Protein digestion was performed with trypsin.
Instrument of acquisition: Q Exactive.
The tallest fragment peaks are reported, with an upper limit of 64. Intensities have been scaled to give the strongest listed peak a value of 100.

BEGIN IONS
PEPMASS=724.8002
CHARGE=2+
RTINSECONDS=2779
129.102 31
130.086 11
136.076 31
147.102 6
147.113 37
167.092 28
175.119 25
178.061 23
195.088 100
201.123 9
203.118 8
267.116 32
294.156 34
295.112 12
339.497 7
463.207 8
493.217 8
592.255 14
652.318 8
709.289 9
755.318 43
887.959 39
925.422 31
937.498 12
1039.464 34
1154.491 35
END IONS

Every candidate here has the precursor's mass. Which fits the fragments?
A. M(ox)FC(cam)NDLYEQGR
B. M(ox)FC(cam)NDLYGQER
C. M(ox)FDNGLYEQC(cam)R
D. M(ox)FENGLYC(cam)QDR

Best fit: C
Matched b and y ions by option: 3 for A, 3 for B, 8 for C and 3 for D.

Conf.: secure
Fragment annotation:
- 136.076: Y immonium
- 175.119: y1
- 267.116: a2
- 295.112: b2
- 463.207: y3
- 592.255: y4
- 755.318: y5
- 925.422: y7
- 1039.464: y8
- 1154.491: y9